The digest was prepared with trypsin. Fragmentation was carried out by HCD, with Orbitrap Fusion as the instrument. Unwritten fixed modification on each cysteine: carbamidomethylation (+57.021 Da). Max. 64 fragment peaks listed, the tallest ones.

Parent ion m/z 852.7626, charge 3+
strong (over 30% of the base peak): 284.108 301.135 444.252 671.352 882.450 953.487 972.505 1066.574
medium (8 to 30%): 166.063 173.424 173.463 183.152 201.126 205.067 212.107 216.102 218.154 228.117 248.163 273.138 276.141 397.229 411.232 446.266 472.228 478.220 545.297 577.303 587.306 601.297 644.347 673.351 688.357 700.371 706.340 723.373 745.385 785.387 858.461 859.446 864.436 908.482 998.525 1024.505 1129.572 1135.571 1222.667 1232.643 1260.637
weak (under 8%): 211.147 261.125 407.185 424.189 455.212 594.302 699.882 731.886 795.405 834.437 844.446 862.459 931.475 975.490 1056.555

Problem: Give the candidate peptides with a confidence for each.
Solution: ISEKETGLNTGGM[Oxidation]GVIAPNPYYTK (prob. 99%)

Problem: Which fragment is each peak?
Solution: 248.16 -> y(2); 411.23 -> y(3); 671.35 -> y(5); 785.39 -> y(6); 882.45 -> y(7); 953.49 -> y(8); 1066.57 -> y(9); 1222.67 -> y(11); 201.13 -> b(2); 587.31 -> b(5); 688.36 -> b(6); 745.39 -> b(7); 858.46 -> b(8); 972.51 -> b(9); 594.30 -> b(12)^2+; 864.44 -> y(7)-H2O; 216.10 -> int(TGG); 424.19 -> int(PYY); 472.23 -> int(PNPY)

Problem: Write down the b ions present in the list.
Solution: b2, b5, b6, b7, b8, b9 and b12.

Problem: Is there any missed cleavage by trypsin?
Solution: The chain stayed uncut after K4, which makes 1.